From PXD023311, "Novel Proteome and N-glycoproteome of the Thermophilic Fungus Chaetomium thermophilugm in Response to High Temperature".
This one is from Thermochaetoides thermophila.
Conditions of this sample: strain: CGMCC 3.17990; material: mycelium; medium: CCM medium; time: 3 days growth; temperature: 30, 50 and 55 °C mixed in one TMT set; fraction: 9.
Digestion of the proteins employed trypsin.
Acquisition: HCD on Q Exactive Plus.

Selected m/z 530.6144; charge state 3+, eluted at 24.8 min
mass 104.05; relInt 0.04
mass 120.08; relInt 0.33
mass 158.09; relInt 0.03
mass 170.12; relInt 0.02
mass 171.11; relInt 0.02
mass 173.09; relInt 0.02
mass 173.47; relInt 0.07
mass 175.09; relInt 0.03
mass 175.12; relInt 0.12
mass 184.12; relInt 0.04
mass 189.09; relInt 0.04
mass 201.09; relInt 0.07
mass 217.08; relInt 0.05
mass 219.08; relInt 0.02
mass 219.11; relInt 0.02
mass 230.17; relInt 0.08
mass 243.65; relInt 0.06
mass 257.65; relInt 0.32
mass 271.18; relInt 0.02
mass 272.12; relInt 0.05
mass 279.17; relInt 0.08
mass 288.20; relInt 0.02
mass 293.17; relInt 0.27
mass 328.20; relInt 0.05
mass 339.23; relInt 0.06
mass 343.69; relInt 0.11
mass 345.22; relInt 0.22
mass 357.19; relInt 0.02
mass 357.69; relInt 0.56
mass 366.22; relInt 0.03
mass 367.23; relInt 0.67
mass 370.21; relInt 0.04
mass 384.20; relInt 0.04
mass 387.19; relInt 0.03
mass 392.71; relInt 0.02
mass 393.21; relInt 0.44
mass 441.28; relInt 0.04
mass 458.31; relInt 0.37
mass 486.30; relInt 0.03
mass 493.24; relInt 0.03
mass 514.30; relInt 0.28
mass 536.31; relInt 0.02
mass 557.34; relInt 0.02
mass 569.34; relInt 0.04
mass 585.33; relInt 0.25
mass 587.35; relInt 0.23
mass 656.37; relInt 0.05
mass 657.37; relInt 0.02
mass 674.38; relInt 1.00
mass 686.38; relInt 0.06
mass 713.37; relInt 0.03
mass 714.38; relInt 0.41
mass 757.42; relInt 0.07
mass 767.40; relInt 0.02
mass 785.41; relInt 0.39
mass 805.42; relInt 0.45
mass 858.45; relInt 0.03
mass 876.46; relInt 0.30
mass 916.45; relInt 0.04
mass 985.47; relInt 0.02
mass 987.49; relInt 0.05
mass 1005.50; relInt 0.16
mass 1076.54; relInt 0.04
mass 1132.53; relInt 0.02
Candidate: [TMT6plex]-HFAEAMSELGIR
Match probability: 0.99
PTMs: a TMT 6/10/11-plex tag on the N-terminus
Monoisotopic mass: 1588.8235 Da
Bond coverage: 11 of 11
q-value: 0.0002
Protein match: Thiosulfate sulfurtransferase-like protein (CTHT_0048050, G0SAW7)
Residues: 127-138
Residues whose order the peaks leave open: none
Peak labels:
104.05: immonium M
120.08: immonium F
158.09: y1-NH3
171.11: int LG
173.09: int AE-CO
175.12: y1
184.12: b1++
189.09: int SE-CO
201.09: int AE
217.08: int SE
219.08: int MS
219.11: int FA
230.17: cleaved tag
257.65: b2++
271.18: y2-NH3
272.12: int AEA
288.20: y2
293.17: b3++
328.20: y3-NH3
339.23: a1
345.22: y3
357.69: b4++
367.23: b1
384.20: b5-H2O++
387.19: int SELG
393.21: b5++
441.28: y4-NH3
458.31: y4
486.30: a2
493.24: b7-H2O++
514.30: b2
557.34: a3
569.34: y5-H2O
585.33: b3
587.35: y5
656.37: y6-H2O
674.38: y6
686.38: a4
714.38: b4
757.42: a5
767.40: b5-H2O
785.41: b5
805.42: y7
858.45: y8-H2O
876.46: y8
916.45: b6
985.47: b7-H2O
987.49: y9-H2O
1005.50: y9
1076.54: y10
1132.53: b8